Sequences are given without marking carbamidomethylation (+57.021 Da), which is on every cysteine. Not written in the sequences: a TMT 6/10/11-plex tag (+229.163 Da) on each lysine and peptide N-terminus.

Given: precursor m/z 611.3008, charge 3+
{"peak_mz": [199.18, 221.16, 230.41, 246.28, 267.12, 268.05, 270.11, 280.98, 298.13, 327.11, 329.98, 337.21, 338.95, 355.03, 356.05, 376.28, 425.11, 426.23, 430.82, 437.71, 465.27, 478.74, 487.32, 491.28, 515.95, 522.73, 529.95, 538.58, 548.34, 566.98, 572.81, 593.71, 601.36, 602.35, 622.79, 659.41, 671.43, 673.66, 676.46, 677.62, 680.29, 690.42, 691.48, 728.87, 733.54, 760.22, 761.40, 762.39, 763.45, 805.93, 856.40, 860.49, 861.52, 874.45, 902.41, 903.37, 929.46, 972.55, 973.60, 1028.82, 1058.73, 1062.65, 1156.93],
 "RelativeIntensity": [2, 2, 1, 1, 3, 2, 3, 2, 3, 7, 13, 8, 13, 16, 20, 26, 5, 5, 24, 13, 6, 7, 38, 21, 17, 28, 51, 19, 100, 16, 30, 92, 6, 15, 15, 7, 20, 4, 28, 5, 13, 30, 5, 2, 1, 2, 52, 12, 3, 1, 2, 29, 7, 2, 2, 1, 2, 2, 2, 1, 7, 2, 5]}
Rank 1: YEPAAVS[Phospho]EQGDK
Reliability: 0.99
PTMs: phosphorylation on S7
Molecular formula: C71[13C]8H125N16[15N]2O29P
Explained intensity: 72%
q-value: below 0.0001
Protein: Sodium/potassium-transporting ATPase subunit alpha-1 (ATP1A1, P05023)
Neutral mass: 1830.881 Da
Residues the ladder does not order: Y1-A4, S7-E8
Assigned peaks: 338.95 [y_4(2+)]; 376.28 [y_1]; 430.82 [b_6(2+)]; 437.71 [y_6-H3PO4(2+)]; 465.27 [b_7-H3PO4(2+)]; 491.28 [y_2]; 522.73 [y_8-H3PO4(2+)]; 529.95 [b_8-H3PO4(2+)]; 548.34 [y_3]; 593.71 [b_9-H3PO4(2+)]; 601.36 [b_3-H2O]; 602.35 [b_3-NH3]; 622.79 [b_10-H3PO4(2+)]; 659.41 [y_4-NH3]; 671.43 [b_10(2+) or y_11-H3PO4(2+)]; 676.46 [y_4]; 677.62 [y_4 13C]; 680.29 [b_11-H3PO4(2+)]; 690.42 [b_4]; 691.48 [b_4 13C]; 728.87 [b_11(2+)]; 761.40 [b_5]; 762.39 [b_5 13C]; 860.49 [b_6]; 861.52 [b_6 13C]; 874.45 [y_6-H3PO4]; 929.46 [b_7-H3PO4]; 972.55 [y_6]

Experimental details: Sample source (organism): Homo sapiens. The sample: strain: ALL-5 primary acute lymphoblastic leukemia cells; material: cells (G1 phase, elutriated); health: acute lymphoblastic leukemia; medium: Iscove's Modified Dulbecco's Medium with supplements; extract: phosphopeptide enriched (TiO2 and Fe-NTA). Digestion was done with trypsin. These spectra were measured on Orbitrap Fusion Lumos. Expect fragment mass errors of up to 0.5 m/z.